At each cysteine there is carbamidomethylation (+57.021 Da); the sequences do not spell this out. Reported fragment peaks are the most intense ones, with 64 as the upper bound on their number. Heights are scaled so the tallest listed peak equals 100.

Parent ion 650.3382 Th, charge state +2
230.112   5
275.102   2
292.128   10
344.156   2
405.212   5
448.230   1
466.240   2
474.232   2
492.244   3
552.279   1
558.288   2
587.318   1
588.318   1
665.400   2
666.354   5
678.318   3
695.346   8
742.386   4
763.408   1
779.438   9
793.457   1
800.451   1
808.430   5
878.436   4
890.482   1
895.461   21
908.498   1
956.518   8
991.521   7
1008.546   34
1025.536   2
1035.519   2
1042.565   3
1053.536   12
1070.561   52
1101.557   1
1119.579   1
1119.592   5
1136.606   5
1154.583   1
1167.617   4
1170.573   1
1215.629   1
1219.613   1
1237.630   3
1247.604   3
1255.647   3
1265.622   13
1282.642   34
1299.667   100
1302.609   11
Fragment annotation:
  230.11 y2
  344.16 y3
  558.29 y4
  695.35 y5
  808.43 y6
  895.46 y7
  448.23 y7++
  1008.55 y8
  1136.61 y9
  292.13 b2
  405.21 b3
  492.24 b4
  742.39 b6
  956.52 b7
  1070.56 b8
  1167.62 b9
  678.32 y5-NH3
  878.44 y7-NH3
  991.52 y8-NH3
  1119.58 y9-NH3
  275.10 b2-NH3
  474.23 b4-H2O
  587.32 b5-H2O
  1053.54 b8-NH3
  1042.57 a8
  1299.67 precursor
  466.24 HK[hydroxyisobutyryl]N internal
Peptide call: YQLSIHK[hydroxyisobutyryl]NPN
Posterior probability: 0.90
Calculated monoisotopic mass: 1298.6619 Da | Precursor error: -0.0 ppm | Share of listed intensity explained: 75% | Bonds covered: 9 of 9 | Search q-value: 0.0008 | From protein: Sodium/potassium-transporting ATPase subunit alpha-1 (Atp1a1, Q8VDN2) | Location: 488-497 | Observed mass: 1298.662 Da | Residues the ladder does not order: none

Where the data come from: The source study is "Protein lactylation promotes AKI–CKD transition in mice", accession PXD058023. The origin of the sample is Mus musculus. The sample: material: kidney. For digestion, trypsin was used. Instrument | timsTOF Pro. Fragments with a clear isotope pattern were recalculated as singly charged ions.